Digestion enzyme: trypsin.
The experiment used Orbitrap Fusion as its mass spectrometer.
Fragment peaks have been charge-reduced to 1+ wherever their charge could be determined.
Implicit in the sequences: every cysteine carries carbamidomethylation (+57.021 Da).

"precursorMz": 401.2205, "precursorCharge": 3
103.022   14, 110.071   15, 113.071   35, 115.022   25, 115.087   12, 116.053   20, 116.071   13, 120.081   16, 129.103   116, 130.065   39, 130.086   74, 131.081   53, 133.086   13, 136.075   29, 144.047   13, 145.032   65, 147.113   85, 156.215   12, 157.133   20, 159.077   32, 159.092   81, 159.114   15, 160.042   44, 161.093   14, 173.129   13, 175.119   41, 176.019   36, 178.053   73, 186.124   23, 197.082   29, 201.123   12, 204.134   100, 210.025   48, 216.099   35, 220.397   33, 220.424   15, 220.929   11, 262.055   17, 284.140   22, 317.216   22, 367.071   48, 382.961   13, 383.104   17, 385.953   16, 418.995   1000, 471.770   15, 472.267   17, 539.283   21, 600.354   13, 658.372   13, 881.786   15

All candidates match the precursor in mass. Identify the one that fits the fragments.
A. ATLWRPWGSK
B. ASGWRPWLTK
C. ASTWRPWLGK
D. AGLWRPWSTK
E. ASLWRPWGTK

The answer is C, ASTWRPWLGK. Ion types: b and y; matched: 1 for A, 3 for B, 7 for C, 1 for D and 2 for E.

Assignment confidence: almost certain, 99%
Identified fragments: y1-H2O+ = 129.103 | y1-NH3+ = 130.086 | a2+ = 131.081 | y1+ = 147.113 | b2+ = 159.077 | imm. W = 159.092 | y3++ = 159.114 | y2-H2O+ = 186.124 | y2+ = 204.134 | y3+ = 317.216 | y7++ = 471.770 | y7++ isotope = 472.267 | y5+ = 600.354